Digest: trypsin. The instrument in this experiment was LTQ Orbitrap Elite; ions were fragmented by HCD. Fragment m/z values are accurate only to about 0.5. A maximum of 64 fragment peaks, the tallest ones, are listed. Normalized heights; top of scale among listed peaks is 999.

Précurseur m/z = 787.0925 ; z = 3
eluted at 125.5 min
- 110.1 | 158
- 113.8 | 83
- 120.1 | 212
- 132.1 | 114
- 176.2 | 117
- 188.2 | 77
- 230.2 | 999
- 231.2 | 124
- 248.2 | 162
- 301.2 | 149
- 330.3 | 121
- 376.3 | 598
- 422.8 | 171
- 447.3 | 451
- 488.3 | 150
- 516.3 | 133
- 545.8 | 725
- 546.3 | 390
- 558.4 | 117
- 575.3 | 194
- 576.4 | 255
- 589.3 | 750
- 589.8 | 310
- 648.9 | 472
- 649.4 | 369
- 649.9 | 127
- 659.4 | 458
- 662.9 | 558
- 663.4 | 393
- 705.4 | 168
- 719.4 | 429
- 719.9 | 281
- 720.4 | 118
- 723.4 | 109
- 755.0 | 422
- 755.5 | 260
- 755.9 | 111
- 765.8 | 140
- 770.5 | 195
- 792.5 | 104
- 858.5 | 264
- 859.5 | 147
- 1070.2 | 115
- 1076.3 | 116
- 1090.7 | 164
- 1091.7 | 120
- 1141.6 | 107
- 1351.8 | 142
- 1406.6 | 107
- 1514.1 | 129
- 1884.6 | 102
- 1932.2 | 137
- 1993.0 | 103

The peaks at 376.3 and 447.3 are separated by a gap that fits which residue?
For a gap of 71.0, the match is alanine (A), with residue mass 71.0.

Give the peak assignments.
376.3	y1
188.2	y1++
447.3	y2
576.4	y3
723.4	y4
422.8	b3++
488.3	b4++
1090.7	b5
545.8	b5++
589.3	b6++
662.9	b7++
719.4	b8++
755.0	b9++
558.4	y3-H2O
705.4	y4-H2O
330.3	a1
120.1	F immonium
1091.7	b5 isotope

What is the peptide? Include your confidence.
1) [TMT6plex]-QK[TMT6plex]EMDSFLAQM[Oxidation]EAK[TMT6plex] (0.99)